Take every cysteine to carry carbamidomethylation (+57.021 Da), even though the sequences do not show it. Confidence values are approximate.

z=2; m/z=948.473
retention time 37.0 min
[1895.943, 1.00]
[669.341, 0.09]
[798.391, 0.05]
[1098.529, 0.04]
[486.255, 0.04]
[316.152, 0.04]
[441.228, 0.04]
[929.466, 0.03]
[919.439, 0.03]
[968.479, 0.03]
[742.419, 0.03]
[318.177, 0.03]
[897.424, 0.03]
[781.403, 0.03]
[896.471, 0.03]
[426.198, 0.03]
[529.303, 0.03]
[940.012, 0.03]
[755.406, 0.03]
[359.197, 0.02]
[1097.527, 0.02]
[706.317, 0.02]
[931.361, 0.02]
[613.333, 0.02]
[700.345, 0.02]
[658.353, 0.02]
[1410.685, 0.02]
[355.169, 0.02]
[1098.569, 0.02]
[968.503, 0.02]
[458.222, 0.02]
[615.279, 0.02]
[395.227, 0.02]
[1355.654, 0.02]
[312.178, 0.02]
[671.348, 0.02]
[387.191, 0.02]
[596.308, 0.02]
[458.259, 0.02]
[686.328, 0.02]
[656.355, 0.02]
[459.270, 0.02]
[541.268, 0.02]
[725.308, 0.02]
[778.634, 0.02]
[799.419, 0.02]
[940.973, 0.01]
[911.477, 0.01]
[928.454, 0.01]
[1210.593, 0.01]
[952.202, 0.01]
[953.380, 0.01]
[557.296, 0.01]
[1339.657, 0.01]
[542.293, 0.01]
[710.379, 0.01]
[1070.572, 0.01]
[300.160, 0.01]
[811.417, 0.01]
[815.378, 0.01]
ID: LSDAVAELEGIEGAQTHR
Confidence in the match: almost certain
Lower-ranked matches: none in contention
PTMs: none; Chemical formula: C79H130N24O30; Share of listed intensity explained: 65%; Source protein: LytTr DNA-binding domain protein (CCNA_00333, A0A0H3C5M7); Protein positions: 213-230; Taxon: Caulobacter vibrioides; Order taken from the database: L1-D3, G13-A14, Q15-T16, H17-R18
Annotation: 312.178 y2 | 316.152 b3 | 387.191 b4 | 458.259 a5 | 486.255 b5 | 557.296 b6 | 669.341 y6 | 686.328 b7 | 781.403 b8-H2O | 798.391 y7 | 799.419 b8 | 911.477 y8 | 928.454 b9 | 968.479 y9 | 1070.572 a11 | 1097.527 y10 | 1098.569 b11 | 1210.593 y11 | 1339.657 y12 | 1355.654 b14 | 1410.685 y13 | 1895.943 prec

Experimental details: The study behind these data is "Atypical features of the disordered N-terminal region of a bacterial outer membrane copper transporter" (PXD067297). This sample is of Caulobacter vibrioides NA1000 origin. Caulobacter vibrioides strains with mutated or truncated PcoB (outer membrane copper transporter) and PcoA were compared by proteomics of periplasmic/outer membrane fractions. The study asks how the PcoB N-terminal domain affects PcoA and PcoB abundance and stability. Experimental condition: strain: NA1000; medium: PYE. Proteolysis was carried out with trypsin. The mass spectrometer was timsTOF Pro.